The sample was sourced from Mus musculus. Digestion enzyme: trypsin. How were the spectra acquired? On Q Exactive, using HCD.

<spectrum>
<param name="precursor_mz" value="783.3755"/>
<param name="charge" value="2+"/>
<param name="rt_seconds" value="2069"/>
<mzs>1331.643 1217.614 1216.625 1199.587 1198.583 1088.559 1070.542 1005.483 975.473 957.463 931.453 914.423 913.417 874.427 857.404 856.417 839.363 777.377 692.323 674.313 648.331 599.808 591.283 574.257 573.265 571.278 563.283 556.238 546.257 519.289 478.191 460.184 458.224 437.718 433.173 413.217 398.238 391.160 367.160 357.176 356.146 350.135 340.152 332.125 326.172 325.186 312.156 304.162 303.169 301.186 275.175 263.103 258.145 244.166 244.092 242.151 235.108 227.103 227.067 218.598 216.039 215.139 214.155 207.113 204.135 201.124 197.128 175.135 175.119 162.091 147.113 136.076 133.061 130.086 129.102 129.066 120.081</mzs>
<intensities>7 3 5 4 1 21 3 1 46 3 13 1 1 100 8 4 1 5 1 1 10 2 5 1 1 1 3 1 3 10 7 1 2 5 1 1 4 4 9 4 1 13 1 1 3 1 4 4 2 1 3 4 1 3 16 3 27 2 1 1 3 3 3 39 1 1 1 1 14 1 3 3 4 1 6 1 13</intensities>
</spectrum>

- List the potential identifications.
  1. SFDQLTPEESKER (almost certain)

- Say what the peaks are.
    175.119 y1
  304.162 y2
  519.289 y4
  648.331 y5
  777.377 y6
  874.427 y7
  437.718 y7^2+
  975.473 y8
  1088.559 y9
  1216.625 y10
  1331.643 y11
  235.108 b2
  350.135 b3
  478.191 b4
  591.283 b5
  692.323 b6
  856.417 y7-H2O
  857.404 y7-NH3
  957.463 y8-H2O
  1070.542 y9-H2O
  1199.587 y10-NH3
  599.808 y10-H2O^2+
  332.125 b3-H2O
  460.184 b4-H2O
  573.265 b5-H2O
  674.313 b6-H2O
  207.113 a2
  563.283 a5
  197.128 LT-H2O internal
  214.155 QL-CO internal
  215.139 LT internal
  227.103 PE internal
  242.151 QL internal
  244.092 DQ internal
  258.145 KE internal
  263.103 FD internal
  356.146 PEE internal
  357.176 DQL internal
  391.160 FDQ internal
  458.224 DQLT internal
  120.081 immonium F

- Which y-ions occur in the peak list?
  y1, y2, y4, y5, y6, y7, y8, y9, y10 and y11.

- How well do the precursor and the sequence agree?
  We calculate m/z 783.3757, so the error is -0.3 ppm.

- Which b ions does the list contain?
  b2, b3, b4, b5 and b6.